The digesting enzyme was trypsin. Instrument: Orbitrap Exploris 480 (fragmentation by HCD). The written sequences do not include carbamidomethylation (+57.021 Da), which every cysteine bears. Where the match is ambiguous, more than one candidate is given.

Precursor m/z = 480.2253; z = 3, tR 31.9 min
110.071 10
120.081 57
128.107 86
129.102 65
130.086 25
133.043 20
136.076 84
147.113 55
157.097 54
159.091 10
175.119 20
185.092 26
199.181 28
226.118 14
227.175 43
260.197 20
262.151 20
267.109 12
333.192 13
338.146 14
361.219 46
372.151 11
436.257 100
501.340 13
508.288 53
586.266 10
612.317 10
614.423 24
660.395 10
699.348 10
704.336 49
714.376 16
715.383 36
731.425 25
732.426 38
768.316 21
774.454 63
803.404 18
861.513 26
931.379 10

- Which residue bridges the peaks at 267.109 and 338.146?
  The residue matching the gap of 71.037 is alanine (A), residue mass 71.037.

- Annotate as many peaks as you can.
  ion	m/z
imm(H)	110.07
imm(F)	120.08
imm(Y)	136.08
y1	175.12
b4++	226.12
y2	262.15
b2	267.11
b3	338.15
y3	361.22
y4	508.29
b7	768.32
b8	931.38

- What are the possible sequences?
  EHALSDDYFVSR
ID confidence: 99%

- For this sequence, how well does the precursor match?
  Against the calculated m/z of 480.2248, the error is +1.1 ppm.

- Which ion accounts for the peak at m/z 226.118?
  The peak at m/z 226.118 belongs to b4++, i.e. the first 4 residues (EHAL), charge 2+.